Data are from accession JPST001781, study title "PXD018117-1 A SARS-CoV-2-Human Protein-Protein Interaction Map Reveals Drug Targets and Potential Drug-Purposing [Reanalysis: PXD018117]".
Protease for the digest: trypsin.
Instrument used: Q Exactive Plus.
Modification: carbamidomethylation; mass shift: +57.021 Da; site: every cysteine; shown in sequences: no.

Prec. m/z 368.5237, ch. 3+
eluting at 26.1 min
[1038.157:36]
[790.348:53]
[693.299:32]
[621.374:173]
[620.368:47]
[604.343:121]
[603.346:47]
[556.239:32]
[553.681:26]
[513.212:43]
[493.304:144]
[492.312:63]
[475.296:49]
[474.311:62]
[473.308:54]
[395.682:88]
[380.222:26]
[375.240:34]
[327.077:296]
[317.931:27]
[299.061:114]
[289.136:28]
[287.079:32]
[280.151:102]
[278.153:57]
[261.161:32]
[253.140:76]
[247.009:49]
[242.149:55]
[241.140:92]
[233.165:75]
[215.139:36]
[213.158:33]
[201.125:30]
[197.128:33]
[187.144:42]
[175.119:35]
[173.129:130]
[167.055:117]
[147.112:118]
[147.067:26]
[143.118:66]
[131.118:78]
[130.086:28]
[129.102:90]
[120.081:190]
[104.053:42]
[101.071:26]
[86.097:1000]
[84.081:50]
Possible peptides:
- LTVPHYDMK, 0.99
PTMs: none
Formula: C50H78N12O14S
Theoretical neutral mass: 1102.5481 Da
Annotated peaks: imm K-NH3 (84.081), imm L/I (86.097), imm M (104.053), y(1)-H2O (129.102), y(1)-NH3 (130.086), y(1) (147.112), a(2) (187.144), b(2)-H2O (197.128), b(2) (215.139), y(2) (278.153), y(6)^2 (395.682), y(4) (556.239), y(5) (693.299), y(6) (790.348)